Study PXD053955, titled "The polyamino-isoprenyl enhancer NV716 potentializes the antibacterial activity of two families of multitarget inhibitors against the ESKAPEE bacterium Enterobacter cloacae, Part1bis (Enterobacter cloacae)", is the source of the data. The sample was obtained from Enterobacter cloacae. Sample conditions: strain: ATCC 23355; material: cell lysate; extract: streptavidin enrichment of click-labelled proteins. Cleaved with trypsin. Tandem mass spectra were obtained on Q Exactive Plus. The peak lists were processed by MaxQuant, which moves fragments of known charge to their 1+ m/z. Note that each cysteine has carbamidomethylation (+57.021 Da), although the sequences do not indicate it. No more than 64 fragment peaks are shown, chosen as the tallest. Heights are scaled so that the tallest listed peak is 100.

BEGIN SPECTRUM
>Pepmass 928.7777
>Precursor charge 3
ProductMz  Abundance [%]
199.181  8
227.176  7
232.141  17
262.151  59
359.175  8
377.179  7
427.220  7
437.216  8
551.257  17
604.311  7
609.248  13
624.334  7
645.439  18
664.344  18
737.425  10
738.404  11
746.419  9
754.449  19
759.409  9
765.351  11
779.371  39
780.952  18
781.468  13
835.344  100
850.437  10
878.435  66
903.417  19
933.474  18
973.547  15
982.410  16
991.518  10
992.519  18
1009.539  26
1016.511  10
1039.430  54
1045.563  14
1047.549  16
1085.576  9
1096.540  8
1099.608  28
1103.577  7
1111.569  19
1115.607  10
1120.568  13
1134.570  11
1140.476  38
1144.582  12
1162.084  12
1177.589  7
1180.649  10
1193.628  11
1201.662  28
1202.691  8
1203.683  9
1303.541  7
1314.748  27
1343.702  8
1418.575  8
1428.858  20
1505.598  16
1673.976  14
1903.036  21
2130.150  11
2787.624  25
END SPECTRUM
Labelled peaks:
| m/z | ion |
|---|---|
| 232.141 | y2 +GR |
| 609.248 | y5 +MMD |
| 835.344 | y7 +PE |
| 982.410 | y8 +F |
| 1039.430 | y9 +G |
| 1140.476 | y10 +T |
| 1303.541 | y11 +Y |
| 1418.575 | y12 +D |
| 1505.598 | y13 +S |
| 227.176 | b2 +LL |
| 754.449 | b7 |
| 1180.649 | b11 |
| 624.334 | b6-NH3 |
| 737.425 | b7-NH3 |
| 199.181 | a2 |
| 427.220 | PVTE internal |
Ranked matches:
* LLADK(+43.01)GLPVTEVSDYTGFPEMMDGR (85%)
Molecular formula: C121H190N30O41S2; Calculated monoisotopic mass: 2783.3146 Da; Mass error: -1.2 ppm; Explained intensity: 30%; Bond coverage: 12 of 24; Measured neutral mass: 2783.311 Da